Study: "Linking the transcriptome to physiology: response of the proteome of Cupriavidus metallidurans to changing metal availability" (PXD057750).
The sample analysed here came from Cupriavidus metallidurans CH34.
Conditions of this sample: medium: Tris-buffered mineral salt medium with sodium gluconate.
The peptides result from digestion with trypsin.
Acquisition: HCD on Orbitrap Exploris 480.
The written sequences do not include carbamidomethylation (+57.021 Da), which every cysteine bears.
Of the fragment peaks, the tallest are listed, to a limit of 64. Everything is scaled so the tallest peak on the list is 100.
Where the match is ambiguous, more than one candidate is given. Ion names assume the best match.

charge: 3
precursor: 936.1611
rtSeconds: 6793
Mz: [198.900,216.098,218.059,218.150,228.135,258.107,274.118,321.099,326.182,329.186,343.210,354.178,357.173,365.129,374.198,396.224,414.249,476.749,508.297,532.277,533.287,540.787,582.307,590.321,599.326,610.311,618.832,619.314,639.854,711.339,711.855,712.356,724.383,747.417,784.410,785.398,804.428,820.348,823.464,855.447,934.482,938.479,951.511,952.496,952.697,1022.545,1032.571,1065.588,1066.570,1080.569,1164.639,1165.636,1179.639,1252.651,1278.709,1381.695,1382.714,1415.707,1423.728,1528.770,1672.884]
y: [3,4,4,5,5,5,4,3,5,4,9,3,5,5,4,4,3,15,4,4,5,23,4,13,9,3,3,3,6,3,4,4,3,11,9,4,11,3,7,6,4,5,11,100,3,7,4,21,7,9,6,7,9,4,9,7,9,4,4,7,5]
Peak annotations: [(218.06, "internal GC"), (228.14, "internal QV"), (258.11, "internal EQ"), (326.18, "y3-NH3"), (343.21, "y3"), (354.18, "internal PAGQ"), (365.13, "internal FGC"), (414.25, "y4"), (476.75, "y10^2+"), (532.28, "b10-NH3^2+"), (533.29, "y11^2+"), (540.79, "b10^2+"), (582.31, "y6-NH3"), (590.32, "b11^2+"), (599.33, "y6"), (639.85, "b12^2+"), (784.41, "y8"), (823.46, "b8"), (855.45, "y9"), (934.48, "b9-NH3"), (951.51, "b9"), (952.50, "y10"), (1065.59, "y11"), (1080.57, "b10"), (1164.64, "y12"), (1165.64, "y12 isotope"), (1179.64, "b11"), (1278.71, "b12"), (1381.70, "y14"), (1528.77, "y15")]
Peptide candidates: {"AGIKPEQVQEVVFGCVLPAGQGQAPAR": "almost certain"}
Elemental formula: C123H200N36O37S; Cleavages seen: 14 of 26; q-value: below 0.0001; Protein match: Acetyl-CoA acetyltransferase (atoB, Q1LS84); Protein positions: 43-69